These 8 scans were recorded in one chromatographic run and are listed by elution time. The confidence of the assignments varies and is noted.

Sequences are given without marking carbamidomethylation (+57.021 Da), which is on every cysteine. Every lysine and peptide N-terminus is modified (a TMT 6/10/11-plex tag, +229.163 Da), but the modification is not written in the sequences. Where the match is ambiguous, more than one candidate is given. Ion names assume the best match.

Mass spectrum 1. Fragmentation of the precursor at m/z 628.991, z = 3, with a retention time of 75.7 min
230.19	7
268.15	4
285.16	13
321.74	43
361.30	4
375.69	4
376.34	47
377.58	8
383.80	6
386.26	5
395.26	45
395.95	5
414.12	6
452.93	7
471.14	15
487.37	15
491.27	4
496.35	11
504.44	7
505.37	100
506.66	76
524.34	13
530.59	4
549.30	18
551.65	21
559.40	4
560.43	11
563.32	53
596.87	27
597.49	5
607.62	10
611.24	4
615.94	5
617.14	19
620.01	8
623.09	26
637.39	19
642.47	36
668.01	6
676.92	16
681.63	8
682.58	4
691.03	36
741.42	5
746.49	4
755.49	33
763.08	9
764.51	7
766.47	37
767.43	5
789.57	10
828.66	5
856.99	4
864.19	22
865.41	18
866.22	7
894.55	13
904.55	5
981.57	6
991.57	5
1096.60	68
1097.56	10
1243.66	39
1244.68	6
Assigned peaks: 376.34 is y_1 +K, 505.37 is y_2 +E, 642.47 is y_3 +H, 321.74 is y_3++, 789.57 is y_4 +F, 395.26 is y_4++, 904.55 is y_5 +D, 452.93 is y_5++, 991.57 is y_6 +S, 560.43 is y_7++ +Q, 681.63 is y_9++ +LE, 763.08 is y_10++ +Y, 361.30 is b_1 +M, 524.34 is b_2 +Y, 637.39 is b_3 +L, 766.47 is b_4 +E, 894.55 is b_5 +Q, 981.57 is b_6 +S, 491.27 is b_6++, 1096.60 is b_7 +D, 1243.66 is b_8 +F, 691.03 is b_9++ +H, 755.49 is b_10++ +E, 615.94 is y_8-H2O++, 746.49 is b_10-H2O++, 487.37 is y_2-H2O or y_6-H2O++, 496.35 is a_2 or y_6++, 623.09 is precursor-H2O+++, 767.43 is b_4 M+1, 1097.56 is b_7 M+1, 1244.68 is b_8 M+1
Match: MYLEQSDFHEK
Posterior probability: 0.99
Bonds covered: 10 of 10; Precursor neutral mass: 1883.951 Da

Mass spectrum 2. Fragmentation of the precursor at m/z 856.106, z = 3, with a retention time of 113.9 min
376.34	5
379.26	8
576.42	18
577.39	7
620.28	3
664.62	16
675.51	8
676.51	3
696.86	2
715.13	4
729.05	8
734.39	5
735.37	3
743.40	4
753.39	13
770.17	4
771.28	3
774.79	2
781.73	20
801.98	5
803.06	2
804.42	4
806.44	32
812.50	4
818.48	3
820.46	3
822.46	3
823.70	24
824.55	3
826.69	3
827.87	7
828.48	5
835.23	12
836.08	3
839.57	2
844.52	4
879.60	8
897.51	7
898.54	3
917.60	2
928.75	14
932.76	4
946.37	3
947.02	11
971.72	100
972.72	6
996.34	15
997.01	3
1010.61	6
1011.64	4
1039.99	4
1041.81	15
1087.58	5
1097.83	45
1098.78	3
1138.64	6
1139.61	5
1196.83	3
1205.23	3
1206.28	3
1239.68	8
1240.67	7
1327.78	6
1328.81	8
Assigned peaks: 376.34 is y_1 +K, 576.42 is y_3 +SL, 675.51 is y_4 +V, 812.50 is y_5 +H, 1327.78 is y_9, 664.62 is y_9++, 715.13 is y_10++ +T, 835.23 is y_12++ +IQ, 734.39 is b_4, 897.51 is b_5 +Y, 1010.61 is b_6 +I, 1138.64 is b_7 +Q, 1239.68 is b_8 +T, 996.34 is b_14++, 577.39 is y_3 M+1, 676.51 is y_4 M+1, 735.37 is b_4 M+1, 898.54 is b_5 M+1, 1011.64 is b_6 M+1, 1240.67 is b_8 M+1
Match: NENFYIQTPEECHVSLK
Posterior probability: 0.99
Bonds covered: 9 of 16; Precursor neutral mass: 2565.296 Da

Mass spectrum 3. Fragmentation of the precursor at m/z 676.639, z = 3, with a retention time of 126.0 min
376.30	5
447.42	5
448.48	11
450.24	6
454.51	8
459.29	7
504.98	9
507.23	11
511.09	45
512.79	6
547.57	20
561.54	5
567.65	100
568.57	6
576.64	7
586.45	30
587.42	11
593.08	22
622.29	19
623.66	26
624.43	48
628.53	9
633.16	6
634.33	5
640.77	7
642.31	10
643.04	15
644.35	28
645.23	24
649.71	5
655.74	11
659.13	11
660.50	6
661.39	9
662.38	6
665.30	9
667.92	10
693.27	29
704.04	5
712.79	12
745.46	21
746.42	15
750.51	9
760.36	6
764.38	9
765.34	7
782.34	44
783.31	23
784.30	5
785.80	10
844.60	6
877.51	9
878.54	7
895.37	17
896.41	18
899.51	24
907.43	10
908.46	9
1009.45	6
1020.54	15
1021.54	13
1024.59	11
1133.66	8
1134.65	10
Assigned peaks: 450.24 is y_3 +CDR, 507.23 is y_4 +G, 622.29 is y_5 +D, 782.34 is y_6 +C, 895.37 is y_7 +L, 448.48 is y_7++, 504.98 is y_8++ +L, 561.54 is y_9++ +L, 760.36 is b_5, 907.43 is b_6 +F, 1020.54 is b_7 +L, 511.09 is b_7++, 1133.66 is b_8 +L, 567.65 is b_8++, 704.04 is b_10++ +LC, 783.31 is y_6 M+1
Match: GDNDEFLLLCDGCDR
Posterior probability: 0.99
Bonds covered: 8 of 14; Precursor neutral mass: 2026.895 Da

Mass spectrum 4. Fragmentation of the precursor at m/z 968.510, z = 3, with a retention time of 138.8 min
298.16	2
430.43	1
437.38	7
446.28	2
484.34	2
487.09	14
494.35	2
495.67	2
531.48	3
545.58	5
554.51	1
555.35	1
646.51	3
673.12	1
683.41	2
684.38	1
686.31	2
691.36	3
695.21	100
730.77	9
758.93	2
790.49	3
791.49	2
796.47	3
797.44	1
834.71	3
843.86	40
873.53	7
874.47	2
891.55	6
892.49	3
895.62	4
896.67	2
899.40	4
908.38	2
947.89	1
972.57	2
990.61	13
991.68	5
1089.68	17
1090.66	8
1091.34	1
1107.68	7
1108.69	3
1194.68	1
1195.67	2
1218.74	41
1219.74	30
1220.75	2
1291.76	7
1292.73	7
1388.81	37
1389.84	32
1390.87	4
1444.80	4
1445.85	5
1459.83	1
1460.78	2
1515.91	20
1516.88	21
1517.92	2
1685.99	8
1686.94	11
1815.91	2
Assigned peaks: 484.34 is y_4, 555.35 is y_5 +A, 683.41 is y_6 +Q, 796.47 is y_7 +L, 895.62 is y_8 +V, 1107.68 is y_10 +PD, 1194.68 is y_11 +S, 1291.76 is y_12 +P, 646.51 is y_12++, 1388.81 is y_13 +P, 695.21 is y_13++, 1459.83 is y_14 +A, 730.77 is y_14++, 1685.99 is y_16 +PE, 843.86 is y_16++, 908.38 is y_17++ +E, 531.48 is b_3 +TVT, 691.36 is b_4 +C, 790.49 is b_5 +V, 891.55 is b_6 +T, 990.61 is b_7 +V, 1089.68 is b_8 +V, 1218.74 is b_9 +E, 1444.80 is b_11 +PE, 1515.91 is b_12 +A, 834.71 is y_16-H2O++, 873.53 is b_6-H2O, 972.57 is b_7-H2O, 487.09 is b_7-H2O++ or y_14+++, 684.38 is y_6 M+1, 791.49 is b_5 M+1, 797.44 is y_7 M+1, 874.47 is b_6-H2O M+1, 892.49 is b_6 M+1, 896.67 is y_8 M+1, 991.68 is b_7 M+1, 1108.69 is y_10 M+1, 1219.74 is b_9 M+1, 1292.73 is y_12 M+1, 1389.84 is y_13 M+1, 1516.88 is b_12 M+1, 1686.94 is y_16 M+1
Match: TVTCVTVVEPEAPPSPDVLQAATHR
Posterior probability: 0.99
Bonds covered: 17 of 24; Precursor neutral mass: 2902.508 Da

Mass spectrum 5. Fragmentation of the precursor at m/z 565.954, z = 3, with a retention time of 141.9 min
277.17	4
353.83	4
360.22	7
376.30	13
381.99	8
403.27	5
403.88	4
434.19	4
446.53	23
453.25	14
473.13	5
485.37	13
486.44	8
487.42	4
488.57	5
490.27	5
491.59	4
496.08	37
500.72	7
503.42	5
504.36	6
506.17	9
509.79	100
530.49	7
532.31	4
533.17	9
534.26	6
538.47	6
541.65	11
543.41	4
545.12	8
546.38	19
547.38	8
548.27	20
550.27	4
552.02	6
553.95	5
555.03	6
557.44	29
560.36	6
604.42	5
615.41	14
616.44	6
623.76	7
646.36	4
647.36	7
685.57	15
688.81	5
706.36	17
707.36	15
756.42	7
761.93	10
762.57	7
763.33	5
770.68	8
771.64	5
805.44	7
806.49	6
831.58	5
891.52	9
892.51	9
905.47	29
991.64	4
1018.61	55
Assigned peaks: 546.38 is y_4, 706.36 is y_5 +C, 805.44 is y_6 +V, 403.27 is y_6++, 541.65 is y_8++ +FE, 615.41 is b_5, 762.57 is b_6 +F, 381.99 is b_6++, 891.52 is b_7 +E, 446.53 is b_7++, 496.08 is b_8++ +V, 547.38 is y_4 M+1, 616.44 is b_5 M+1
Match: GTGGIFEVCWNAR
Posterior probability: 0.90
Bonds covered: 5 of 12; Precursor neutral mass: 1694.840 Da

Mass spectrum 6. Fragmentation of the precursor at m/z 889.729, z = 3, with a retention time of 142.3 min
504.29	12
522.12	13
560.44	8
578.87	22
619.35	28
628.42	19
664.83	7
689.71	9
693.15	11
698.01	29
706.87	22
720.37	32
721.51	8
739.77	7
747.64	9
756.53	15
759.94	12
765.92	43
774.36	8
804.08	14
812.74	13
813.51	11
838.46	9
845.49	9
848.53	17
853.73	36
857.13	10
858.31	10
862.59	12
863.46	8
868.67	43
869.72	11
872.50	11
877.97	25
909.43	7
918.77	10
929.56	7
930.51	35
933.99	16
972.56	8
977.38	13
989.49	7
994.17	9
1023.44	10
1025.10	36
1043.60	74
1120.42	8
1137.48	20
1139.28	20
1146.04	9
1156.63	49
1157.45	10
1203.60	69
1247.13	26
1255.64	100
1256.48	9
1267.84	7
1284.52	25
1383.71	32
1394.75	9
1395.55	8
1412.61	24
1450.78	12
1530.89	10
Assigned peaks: 504.29 is y_4, 619.35 is y_5 +D, 720.37 is y_6 +T, 848.53 is y_7 +Q, 977.38 is y_8 +E, 1137.48 is y_9 +C, 1284.52 is y_10 +M(ox), 1412.61 is y_11 +Q, 706.87 is y_11++, 756.53 is y_12++ +V, 930.51 is b_5, 1043.60 is b_6 +I, 1156.63 is b_7 +L, 1255.64 is b_8 +V, 1383.71 is b_9 +Q, 1530.89 is b_10 +M(ox), 765.92 is b_10++, 1025.10 is b_14++, 1203.60 is b_17++ +DNQ, 1247.13 is b_18++ +S, 1120.42 is y_9-NH3, 560.44 is y_9-H2O++, 698.01 is y_11-H2O++, 804.08 is y_13-H2O++, 721.51 is y_6 M+1, 1157.45 is b_7 M+1, 1256.48 is b_8 M+1
Match: YCDFDILVQM(ox)CEQTDNQSR
Posterior probability: 0.99
Bonds covered: 13 of 18; Precursor neutral mass: 2666.165 Da

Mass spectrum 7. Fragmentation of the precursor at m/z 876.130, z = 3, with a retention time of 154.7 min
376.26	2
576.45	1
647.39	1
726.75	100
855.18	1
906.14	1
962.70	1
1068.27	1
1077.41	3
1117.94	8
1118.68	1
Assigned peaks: 376.26 is y_1 +K, 647.39 is b_5, 726.75 is b_12++
Match: SGTTAPLGFDEM(ox)EVEIQTVK
Posterior probability: 0.60
Lower-ranked matches: something unlisted [0.40]
Precursor neutral mass: 2625.368 Da

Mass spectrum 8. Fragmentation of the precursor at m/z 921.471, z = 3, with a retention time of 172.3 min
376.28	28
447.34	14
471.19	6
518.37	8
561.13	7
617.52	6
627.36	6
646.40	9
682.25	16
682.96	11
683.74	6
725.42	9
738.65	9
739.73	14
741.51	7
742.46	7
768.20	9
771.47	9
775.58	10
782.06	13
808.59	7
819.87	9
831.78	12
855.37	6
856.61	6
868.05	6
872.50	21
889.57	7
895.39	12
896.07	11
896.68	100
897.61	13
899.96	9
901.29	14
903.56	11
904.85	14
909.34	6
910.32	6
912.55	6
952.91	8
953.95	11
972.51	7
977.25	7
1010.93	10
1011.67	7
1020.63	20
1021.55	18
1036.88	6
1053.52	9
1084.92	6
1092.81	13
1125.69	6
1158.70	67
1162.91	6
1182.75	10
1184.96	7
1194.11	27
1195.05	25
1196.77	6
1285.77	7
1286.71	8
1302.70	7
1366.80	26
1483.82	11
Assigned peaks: 376.28 is y_1 +K, 447.34 is y_2 +A, 518.37 is y_3 +A, 646.40 is y_4 +Q, 775.58 is y_5 +E, 1053.52 is y_7 +DY, 1182.75 is y_8 +E, 819.87 is y_13++, 1125.69 is b_8, 1196.77 is b_9 +A, 627.36 is b_10++ +G, 1366.80 is b_11 +I, 1158.70 is b_19++, 1194.11 is b_20++ +A, 725.42 is b_12-H2O++, 782.06 is b_13-H2O++
Match: VTISGDYCAGITLEDYEQAAK
Posterior probability: 0.99
Bonds covered: 11 of 20; Precursor neutral mass: 2761.391 Da

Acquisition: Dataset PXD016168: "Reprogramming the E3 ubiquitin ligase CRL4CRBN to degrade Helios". The sample is from Homo sapiens. The digestion used trypsin. The instrument was Orbitrap Fusion Lumos, and the fragmentation method was CID. The fragment scans are low resolution (about ±0.5 m/z).